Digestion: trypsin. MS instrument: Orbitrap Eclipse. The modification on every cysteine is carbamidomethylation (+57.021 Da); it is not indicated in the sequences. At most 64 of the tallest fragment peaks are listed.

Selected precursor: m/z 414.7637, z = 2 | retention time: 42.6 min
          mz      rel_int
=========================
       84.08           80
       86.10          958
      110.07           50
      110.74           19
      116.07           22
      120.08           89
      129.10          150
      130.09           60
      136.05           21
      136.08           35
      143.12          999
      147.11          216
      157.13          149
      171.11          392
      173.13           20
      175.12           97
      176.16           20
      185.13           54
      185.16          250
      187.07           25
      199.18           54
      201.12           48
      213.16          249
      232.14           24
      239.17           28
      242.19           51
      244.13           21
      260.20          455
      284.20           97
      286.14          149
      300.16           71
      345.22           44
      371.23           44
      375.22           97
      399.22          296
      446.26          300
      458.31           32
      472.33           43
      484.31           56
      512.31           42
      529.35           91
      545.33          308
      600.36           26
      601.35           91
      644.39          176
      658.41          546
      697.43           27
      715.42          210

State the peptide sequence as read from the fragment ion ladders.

Charge 2+ and m/z 414.7637 put the neutral mass of the precursor at 827.513 Da.

y ladder (C-terminus first), start = water + proton (19.018):
y1 147.11: +128.09 = K
y2 260.20: +113.09 = L/I
y3 375.22: +115.02 = D
y4 446.26: +71.04 = A
y5 545.33: +99.07 = V
y6 658.41: +113.08 = L/I
Taking the last y ion from MH+ leaves 170.11 = a gap that could be A + V, or G + L/I

b ladder, starting at 1.007 for a proton, read from the N-terminus:
b2 171.11: +170.10 = a gap that could be A + V, or G + L/I
b3 284.20: +113.09 = L/I

Together the steps give [170.10]LVADLK, with each open stretch written as its mass. I and L are not distinguished.

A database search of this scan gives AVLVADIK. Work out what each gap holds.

170.10 = AV (calculated 170.106)
The whole peptide comes to 827.512 Da, against 827.513 measured.

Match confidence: 0.99
Ion assignments: 143.12 (a(2)) | 86.10 (imm L/I) | 658.41 (y(6)) | 260.20 (y(2)) | 171.11 (b(2)) | 545.33 (y(5)) | 446.26 (y(4)) | 399.22 (int. LVAD) | 185.16 (int. VL-CO) | 213.16 (int. VL) | 147.11 (y(1)) | 129.10 (y(1)-H2O) | 286.14 (int. VAD) | 375.22 (y(3)) | 284.20 (b(3)) | 84.08 (imm K-NH3) | 300.16 (int. ADI) | 130.09 (y(1)-NH3) | 242.19 (y(2)-H2O) | 187.07 (int. AD)